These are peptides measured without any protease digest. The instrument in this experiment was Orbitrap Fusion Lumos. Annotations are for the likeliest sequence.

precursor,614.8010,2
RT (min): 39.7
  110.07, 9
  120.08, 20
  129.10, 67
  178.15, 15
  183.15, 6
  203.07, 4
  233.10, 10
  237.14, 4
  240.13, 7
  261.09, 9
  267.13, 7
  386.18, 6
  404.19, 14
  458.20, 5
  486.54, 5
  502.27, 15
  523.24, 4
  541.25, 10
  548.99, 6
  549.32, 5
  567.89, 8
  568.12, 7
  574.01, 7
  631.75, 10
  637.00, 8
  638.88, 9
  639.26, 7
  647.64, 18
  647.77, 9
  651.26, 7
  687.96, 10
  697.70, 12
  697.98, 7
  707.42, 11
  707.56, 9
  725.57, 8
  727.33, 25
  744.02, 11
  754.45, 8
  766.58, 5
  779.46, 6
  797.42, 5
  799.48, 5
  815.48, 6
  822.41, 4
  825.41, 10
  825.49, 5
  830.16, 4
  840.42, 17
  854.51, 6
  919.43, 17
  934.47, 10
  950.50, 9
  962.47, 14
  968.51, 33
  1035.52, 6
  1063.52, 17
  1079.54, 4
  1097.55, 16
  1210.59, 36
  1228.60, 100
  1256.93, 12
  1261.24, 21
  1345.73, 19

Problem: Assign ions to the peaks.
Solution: 110.07 (imm. H) | 120.08 (imm. F) | 233.10 (a2) | 261.09 (b2) | 267.13 (y2) | 386.18 (y3-H2O) | 404.19 (y3) | 502.27 (b4) | 523.24 (y4-H2O) | 541.25 (y4) | 727.33 (y5) | 797.42 (a6) | 822.41 (y6-H2O) | 825.41 (b6) | 840.42 (y6) | 934.47 (a7) | 950.50 (y7-H2O) | 962.47 (b7) | 968.51 (y7) | 1035.52 (a8) | 1063.52 (b8) | 1079.54 (y8-H2O) | 1097.55 (y8) | 1228.60 (p)

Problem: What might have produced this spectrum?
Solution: MEKIWHHTF (99%)

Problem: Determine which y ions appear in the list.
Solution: y2, y3, y4, y5, y6, y7 and y8.

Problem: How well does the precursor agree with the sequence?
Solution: The calculated value is m/z 614.8002, and the resulting error is +1.3 ppm.